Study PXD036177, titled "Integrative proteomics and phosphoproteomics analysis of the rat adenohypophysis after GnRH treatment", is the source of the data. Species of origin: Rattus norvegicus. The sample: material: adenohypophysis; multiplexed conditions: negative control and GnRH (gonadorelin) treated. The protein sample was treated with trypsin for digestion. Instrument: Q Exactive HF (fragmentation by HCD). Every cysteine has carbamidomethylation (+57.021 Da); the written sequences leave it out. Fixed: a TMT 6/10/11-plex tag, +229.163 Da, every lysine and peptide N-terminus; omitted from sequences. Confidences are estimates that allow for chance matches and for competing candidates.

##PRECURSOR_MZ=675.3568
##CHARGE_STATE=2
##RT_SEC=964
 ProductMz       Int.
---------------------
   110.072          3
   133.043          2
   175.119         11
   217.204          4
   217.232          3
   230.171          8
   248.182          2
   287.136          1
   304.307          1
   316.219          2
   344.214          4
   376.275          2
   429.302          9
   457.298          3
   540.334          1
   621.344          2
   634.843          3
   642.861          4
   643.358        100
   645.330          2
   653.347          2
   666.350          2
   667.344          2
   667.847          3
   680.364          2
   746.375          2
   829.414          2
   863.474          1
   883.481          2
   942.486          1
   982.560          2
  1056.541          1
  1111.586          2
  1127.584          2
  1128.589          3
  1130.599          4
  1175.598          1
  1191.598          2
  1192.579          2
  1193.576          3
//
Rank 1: NIM(ox)TQNVER (confident)
Formula: C52[13C]4H97N16[15N]O19S
Mass error: +1.4 ppm
Share of listed intensity explained: 74%
Cleavages seen: 5 of 8
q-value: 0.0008
Protein: Vesicle-associated membrane protein 8 (Vamp8, Q9WUF4)
Neutral mass: 1348.699 Da
Peak identities: 175.119 = y1; 230.171 = tag ion; 287.136 = y2-NH3; 316.219 = a1; 344.214 = b1; 429.302 = a2; 457.298 = b2; 540.334 = b3-CH4SO; 643.358 = prec-CH4SO^2; 645.330 = y5; 666.350 = prec-H2O^2; 746.375 = y6; 829.414 = y7-CH4SO; 883.481 = b6-CH4SO; 982.560 = b7-CH4SO; 1175.598 = b8